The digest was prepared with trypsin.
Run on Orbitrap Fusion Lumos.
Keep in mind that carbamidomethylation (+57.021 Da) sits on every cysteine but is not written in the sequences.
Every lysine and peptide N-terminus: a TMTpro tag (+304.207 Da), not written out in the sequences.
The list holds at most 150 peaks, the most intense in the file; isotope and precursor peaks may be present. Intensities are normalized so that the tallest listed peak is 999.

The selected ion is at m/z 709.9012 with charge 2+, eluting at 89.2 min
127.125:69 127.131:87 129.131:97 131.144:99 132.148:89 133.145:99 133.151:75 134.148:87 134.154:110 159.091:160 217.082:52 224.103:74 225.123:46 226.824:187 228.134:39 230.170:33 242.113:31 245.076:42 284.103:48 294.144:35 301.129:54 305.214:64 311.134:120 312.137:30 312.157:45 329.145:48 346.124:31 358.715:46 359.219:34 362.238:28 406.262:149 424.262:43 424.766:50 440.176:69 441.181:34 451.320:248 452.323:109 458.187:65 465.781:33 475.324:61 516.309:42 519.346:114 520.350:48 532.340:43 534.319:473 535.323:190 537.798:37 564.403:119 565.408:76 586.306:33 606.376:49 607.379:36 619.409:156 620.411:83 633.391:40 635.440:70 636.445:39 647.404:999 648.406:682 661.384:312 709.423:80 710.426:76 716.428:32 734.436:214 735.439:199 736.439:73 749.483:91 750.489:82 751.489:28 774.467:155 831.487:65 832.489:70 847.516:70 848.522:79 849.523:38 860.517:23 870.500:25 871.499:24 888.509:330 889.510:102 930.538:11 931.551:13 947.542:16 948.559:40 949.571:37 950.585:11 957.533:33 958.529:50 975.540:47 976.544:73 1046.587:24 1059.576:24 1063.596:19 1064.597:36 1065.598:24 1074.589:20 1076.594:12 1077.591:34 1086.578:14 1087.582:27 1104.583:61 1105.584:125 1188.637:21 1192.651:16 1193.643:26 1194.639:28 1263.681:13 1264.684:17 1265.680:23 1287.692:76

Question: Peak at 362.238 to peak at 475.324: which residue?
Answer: The residue mass of leucine or isoleucine (L/I) is 113.084, which matches the gap of 113.086.

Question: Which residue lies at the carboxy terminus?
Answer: Valine (V)

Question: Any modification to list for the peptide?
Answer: No.

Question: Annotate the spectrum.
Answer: b1 +G = 362.238; b2 +I = 475.324; b3 +G = 532.340; b4 +E = 661.384; b5 +I = 774.467; b6 +N = 888.509; b7 +W = 1074.589; b8 +N = 1188.637; b6-H2O = 870.500; a4 = 633.391; a6 = 860.517; W immonium = 159.091; cleaved tag = 305.214; tag reporter = 127.125; tag reporter = 127.131; tag reporter = 129.131; tag reporter = 131.144; tag reporter = 132.148; tag reporter = 133.145; tag reporter = 133.151; tag reporter = 134.148; tag reporter = 134.154; b6-H2O iso1 = 871.499; b6 iso1 = 889.510

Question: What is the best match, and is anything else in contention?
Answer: GIGEINWNLV
Probability correct: 0.99

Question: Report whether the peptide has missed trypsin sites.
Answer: None present.

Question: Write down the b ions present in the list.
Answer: b1, b2, b3, b4, b5, b6, b7 and b8.